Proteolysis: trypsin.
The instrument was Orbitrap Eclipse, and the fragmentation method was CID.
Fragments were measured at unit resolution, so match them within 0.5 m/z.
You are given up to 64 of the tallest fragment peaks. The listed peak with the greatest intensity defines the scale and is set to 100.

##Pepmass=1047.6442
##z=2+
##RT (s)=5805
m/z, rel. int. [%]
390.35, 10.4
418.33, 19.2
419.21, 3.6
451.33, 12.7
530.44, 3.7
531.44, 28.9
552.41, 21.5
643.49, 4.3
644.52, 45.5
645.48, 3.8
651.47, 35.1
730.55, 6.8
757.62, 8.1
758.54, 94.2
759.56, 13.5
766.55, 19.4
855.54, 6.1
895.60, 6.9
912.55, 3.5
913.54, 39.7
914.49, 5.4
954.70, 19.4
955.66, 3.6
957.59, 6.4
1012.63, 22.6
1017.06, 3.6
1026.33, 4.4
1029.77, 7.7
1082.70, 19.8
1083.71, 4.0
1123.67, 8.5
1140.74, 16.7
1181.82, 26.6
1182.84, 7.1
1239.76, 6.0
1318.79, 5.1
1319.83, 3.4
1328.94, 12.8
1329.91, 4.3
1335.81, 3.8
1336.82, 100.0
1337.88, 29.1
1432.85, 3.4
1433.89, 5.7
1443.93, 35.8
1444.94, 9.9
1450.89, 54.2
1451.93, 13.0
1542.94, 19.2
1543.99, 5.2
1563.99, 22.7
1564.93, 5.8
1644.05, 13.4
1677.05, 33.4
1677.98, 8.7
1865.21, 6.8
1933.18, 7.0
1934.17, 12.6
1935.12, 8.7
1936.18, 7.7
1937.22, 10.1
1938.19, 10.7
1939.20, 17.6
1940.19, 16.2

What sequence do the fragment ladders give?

The precursor sits at m/z 1047.6442 with charge 2+, so the neutral mass is 2093.274 Da.

y ladder as read from the C-terminus, with water plus a proton (19.018) as the base:
y1 451.33: +432.31 = K(+304.21)
y2 552.41: +101.08 = T
y3 651.47: +99.06 = V
y4 766.55: +115.08 = D
y5 913.54: +146.99 = F
y6 1012.63: +99.09 = V
y7 1140.74: +128.11 = Q
y8 1239.76: +99.02 = V
y9 1336.82: +97.06 = P
y10 1450.89: +114.07 = N
y11 1563.99: +113.10 = L/I
y12 1677.05: +113.06 = L/I
MH+ minus the last y ion: 417.23 = L/I with the terminal +304.21

b ions in order from the N-terminus, measured from a proton (1.007):
b1 418.33: +417.32 = L/I with the terminal +304.21
b2 531.44: +113.11 = L/I
b3 644.52: +113.08 = L/I
b4 758.54: +114.02 = N
b5 855.54: +97.00 = P
b6 954.70: +99.16 = V
b7 1082.70: +128.00 = Q
b8 1181.82: +99.12 = V
b9 1328.94: +147.12 = F
b10 1443.93: +114.99 = D
b11 1542.94: +99.01 = V
b12 1644.05: +101.11 = T
Last b -> MH+ - H2O (whole peptide): 432.22 = K(+304.21)

The matched peptide is [TMTpro]-ILLNPVQVFDVTK[TMTpro], calculated mass 2093.275 Da. The masses do not tell L from I, so that choice is not read from the ladders.

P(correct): 0.99
Ions assigned: 451.33 = y(1), 552.41 = y(2), 651.47 = y(3), 766.55 = y(4), 913.54 = y(5), 1012.63 = y(6), 1140.74 = y(7), 1239.76 = y(8), 1336.82 = y(9), 1450.89 = y(10), 1563.99 = y(11), 1677.05 = y(12), 418.33 = b(1), 531.44 = b(2), 644.52 = b(3), 758.54 = b(4), 855.54 = b(5), 954.70 = b(6), 1082.70 = b(7), 1181.82 = b(8), 1328.94 = b(9), 1443.93 = b(10), 1542.94 = b(11), 1644.05 = b(12), 895.60 = y(5)-H2O, 1123.67 = y(7)-NH3, 1318.79 = y(9)-H2O, 1432.85 = y(10)-H2O, 1433.89 = y(10)-NH3, 390.35 = a(1), 730.55 = a(4), 419.21 = b(1) isotope, 645.48 = b(3) isotope, 759.56 = b(4) isotope, 914.49 = y(5) isotope, 955.66 = b(6) isotope, 1083.71 = b(7) isotope, 1182.84 = b(8) isotope, 1329.91 = b(9) isotope, 1337.88 = y(9) isotope, 1444.94 = b(10) isotope, 1451.93 = y(10) isotope, 1543.99 = b(11) isotope, 1564.93 = y(11) isotope, 1677.98 = y(12) isotope